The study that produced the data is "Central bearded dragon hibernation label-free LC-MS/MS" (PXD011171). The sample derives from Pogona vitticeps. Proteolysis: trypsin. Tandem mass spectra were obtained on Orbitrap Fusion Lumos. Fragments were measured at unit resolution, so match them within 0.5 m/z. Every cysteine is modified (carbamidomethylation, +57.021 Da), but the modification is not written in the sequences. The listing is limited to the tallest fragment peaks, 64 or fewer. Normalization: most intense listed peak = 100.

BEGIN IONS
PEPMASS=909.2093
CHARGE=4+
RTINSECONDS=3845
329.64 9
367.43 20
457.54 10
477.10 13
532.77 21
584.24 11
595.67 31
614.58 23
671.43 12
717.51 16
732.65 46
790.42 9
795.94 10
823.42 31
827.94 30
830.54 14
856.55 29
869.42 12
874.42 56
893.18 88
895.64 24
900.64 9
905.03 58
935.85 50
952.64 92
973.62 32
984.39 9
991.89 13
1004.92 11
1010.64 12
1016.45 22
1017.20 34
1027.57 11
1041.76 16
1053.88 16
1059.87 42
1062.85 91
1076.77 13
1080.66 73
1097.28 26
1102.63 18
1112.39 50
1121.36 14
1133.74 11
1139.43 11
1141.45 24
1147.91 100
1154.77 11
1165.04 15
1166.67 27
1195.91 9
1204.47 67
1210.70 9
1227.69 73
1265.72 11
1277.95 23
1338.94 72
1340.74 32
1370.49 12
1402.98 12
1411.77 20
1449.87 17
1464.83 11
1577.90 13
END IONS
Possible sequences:
1. AAADQMEIKPLQRIEQEGDVALFQGYHSYAVR - 0.99
PTMs: none
Molecular formula: C160H249N45O50S
Monoisotopic mass: 3632.8046 Da
Precursor error: +1.0 ppm
Bond coverage: 16 of 31
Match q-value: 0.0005
From protein: Junctophilin (JPH2, A0A6J0SFH7)
Position in protein: 558-589
Species: Pogona vitticeps
Neutral mass: 3632.808 Da
Ion assignments:
y5 595.67
y6 732.65
y7 895.64
y8 952.64
y8++ 477.10
y9 1080.66
y10 1227.69
y10++ 614.58
y11 1340.74
y12 1411.77
y23++ 1338.94
y23+++ 893.18
y24++ 1402.98
y24+++ 935.85
y25+++ 973.62
y26+++ 1016.45
y30+++ 1165.04
b5 457.54
b7 717.51
b8 830.54
b19++ 1062.85
b20++ 1112.39
b21++ 1147.91
b22++ 1204.47
b23++ 1277.95
b25++ 1370.49
b30+++ 1121.36
y10-NH3 1210.70
b19-H2O++ 1053.88
precursor-H2O++++ 905.03